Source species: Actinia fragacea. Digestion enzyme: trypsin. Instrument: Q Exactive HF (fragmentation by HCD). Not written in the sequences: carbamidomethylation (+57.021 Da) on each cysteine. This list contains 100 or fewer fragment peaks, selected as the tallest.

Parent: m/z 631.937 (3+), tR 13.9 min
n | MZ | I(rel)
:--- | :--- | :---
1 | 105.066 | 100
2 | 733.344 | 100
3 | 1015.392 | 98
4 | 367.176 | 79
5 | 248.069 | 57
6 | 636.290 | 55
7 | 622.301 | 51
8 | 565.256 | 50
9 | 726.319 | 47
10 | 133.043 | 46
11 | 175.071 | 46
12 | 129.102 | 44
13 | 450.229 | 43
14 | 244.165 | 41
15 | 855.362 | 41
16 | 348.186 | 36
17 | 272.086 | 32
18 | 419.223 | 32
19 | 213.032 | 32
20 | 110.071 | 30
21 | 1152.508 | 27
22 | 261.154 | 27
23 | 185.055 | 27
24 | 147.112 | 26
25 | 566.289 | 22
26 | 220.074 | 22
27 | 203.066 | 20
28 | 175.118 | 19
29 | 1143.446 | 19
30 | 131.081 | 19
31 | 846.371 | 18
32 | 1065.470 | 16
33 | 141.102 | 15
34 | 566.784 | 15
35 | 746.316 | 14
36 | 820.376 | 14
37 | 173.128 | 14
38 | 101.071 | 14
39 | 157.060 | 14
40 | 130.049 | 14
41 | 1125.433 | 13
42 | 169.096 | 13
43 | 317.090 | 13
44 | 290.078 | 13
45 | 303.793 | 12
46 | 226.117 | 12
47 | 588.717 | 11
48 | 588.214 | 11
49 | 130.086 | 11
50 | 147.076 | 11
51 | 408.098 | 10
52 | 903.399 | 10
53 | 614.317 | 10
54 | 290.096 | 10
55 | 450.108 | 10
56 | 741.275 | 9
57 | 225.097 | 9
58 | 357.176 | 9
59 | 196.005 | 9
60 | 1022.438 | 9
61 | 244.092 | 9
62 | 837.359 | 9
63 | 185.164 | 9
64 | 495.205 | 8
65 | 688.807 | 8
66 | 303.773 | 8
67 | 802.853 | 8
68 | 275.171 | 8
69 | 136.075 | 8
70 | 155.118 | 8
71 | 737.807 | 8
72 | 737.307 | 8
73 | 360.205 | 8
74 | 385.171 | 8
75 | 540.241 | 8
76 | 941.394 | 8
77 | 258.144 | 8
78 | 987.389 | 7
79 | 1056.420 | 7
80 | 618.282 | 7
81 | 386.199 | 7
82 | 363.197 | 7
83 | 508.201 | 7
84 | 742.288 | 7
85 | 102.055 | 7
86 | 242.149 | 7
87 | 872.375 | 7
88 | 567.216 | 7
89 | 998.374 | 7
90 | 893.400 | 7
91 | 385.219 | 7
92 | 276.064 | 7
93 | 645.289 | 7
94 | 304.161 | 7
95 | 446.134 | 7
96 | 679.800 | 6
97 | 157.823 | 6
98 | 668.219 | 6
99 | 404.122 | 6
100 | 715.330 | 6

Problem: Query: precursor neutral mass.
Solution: The calculation (m/z − 1.00728) × 3 returns 1892.789 Da.

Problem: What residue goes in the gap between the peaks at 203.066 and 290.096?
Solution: Difference 87.030, in line with serine (S) (residue mass 87.032).

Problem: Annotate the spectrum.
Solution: 175.118 = y1 +R, 363.197 = y3 +ST, 450.229 = y4 +S, 565.256 = y5 +D, 636.290 = y6 +A, 733.344 = y7 +P, 367.176 = y7++, 820.376 = y8 +S, 1065.470 = y11 +GTS, 1152.508 = y12 +S, 645.289 = y13++ +H, 688.807 = y14++ +S, 746.316 = y15++ +D, 802.853 = y16++ +I, 846.371 = y17++ +S, 203.066 = b2 +DS, 290.096 = b3 +S, 742.288 = b7, 987.389 = b10 +SGT, 618.282 = y6-H2O, 715.330 = y7-H2O, 679.800 = y14-H2O++, 737.307 = y15-H2O++, 737.807 = y15-NH3++, 837.359 = y17-H2O++, 185.055 = b2-H2O, 272.086 = b3-H2O, 385.171 = b4-H2O, 1056.420 = b11-H2O, 1143.446 = b12-H2O, 175.071 = a2, 110.071 = imm H

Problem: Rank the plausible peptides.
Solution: DSSIDSHSGTSSPADSSTR
Probability: 99%